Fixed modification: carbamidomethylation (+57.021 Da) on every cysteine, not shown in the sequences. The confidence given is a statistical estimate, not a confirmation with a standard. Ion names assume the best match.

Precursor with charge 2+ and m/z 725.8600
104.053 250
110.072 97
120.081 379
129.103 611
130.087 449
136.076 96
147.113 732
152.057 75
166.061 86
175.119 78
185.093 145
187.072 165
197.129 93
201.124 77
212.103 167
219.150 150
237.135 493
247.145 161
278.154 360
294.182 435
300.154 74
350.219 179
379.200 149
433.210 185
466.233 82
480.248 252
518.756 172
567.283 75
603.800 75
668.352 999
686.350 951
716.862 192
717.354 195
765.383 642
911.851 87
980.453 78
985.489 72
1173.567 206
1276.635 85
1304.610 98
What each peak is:
104.053	immonium M
129.103	y1-H2O
130.087	y1-NH3
147.113	y1
201.124	a2
278.154	y2
300.154	int PTT
379.200	y3
466.233	y4
567.283	y5
668.352	y12^2
686.350	b6
716.862	p-H2O^2
717.354	p-NH3^2
765.383	y7
985.489	b9
1173.567	b11
1304.610	b12
Call: DLRVSDPTTSTMK [99%]
Formula: C59H103N17O23S
Monoisotopic mass: 1449.7133 Da
Intensity explained: 62%
Bond coverage: 7 of 12

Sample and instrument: Origin (species): Homo sapiens. Experimental condition: material: cells; extract: HLA class I bound peptides (immunoprecipitation); fraction: SCX fraction 1. Fragmentation technique: HCD.